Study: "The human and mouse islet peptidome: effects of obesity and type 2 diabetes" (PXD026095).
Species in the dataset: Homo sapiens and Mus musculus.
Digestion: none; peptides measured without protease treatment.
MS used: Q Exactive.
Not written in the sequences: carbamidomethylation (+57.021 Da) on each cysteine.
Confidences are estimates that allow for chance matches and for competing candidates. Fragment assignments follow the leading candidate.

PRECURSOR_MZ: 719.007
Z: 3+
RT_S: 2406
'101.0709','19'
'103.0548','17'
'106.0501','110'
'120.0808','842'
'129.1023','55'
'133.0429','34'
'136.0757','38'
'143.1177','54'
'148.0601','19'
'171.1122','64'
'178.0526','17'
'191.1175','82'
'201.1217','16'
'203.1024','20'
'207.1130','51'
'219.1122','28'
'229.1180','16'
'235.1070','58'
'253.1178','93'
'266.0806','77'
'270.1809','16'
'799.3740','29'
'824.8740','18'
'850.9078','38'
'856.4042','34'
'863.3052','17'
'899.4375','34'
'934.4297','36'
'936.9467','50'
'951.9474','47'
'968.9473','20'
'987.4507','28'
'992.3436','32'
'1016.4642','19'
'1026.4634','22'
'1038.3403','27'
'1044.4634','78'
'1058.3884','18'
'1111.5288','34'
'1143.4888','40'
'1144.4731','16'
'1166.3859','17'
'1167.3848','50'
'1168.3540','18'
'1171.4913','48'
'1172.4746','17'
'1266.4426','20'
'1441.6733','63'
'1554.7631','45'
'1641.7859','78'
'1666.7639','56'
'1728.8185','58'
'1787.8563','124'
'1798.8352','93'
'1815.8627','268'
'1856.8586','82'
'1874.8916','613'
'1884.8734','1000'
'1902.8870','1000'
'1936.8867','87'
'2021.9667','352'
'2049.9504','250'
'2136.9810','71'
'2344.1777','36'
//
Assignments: 106.0501 [y1] | 120.0808 [imm F] | 136.0757 [imm Y] | 191.1175 [a2] | 201.1217 [internal IS] | 219.1122 [b2] | 235.1070 [y2-H2O] | 253.1178 [y2] | 799.3740 [b7] | 856.4042 [b17-NH3++] | 899.4375 [b18-H2O++] | 951.9474 [b19++] | 968.9473 [y19++] | 987.4507 [b9] | 1016.4642 [b20-H2O++] | 1026.4634 [b10-H2O] | 1044.4634 [b10] | 1111.5288 [y11] | 1441.6733 [b14] | 1554.7631 [b15] | 1641.7859 [b16] | 1728.8185 [b17] | 1787.8563 [a18] | 1798.8352 [b18-NH3] | 1815.8627 [b18] | 1874.8916 [a19] | 1884.8734 [b19-H2O] | 1902.8870 [b19] | 1936.8867 [y19] | 2021.9667 [a20] | 2049.9504 [b20]
Best match: AFSSRSYTSGPGSRISSSSFS, almost certain
Modifications: none; Share of listed intensity explained: 83%; Backbone bonds with an ion: 11 of 20; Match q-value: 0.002; Protein: Keratin, type II cytoskeletal 8 (KRT8, P05787); Protein positions: 19-39; Order not shown by the fragments: A1-F2, S3-Y7, T8-S9, P11-R14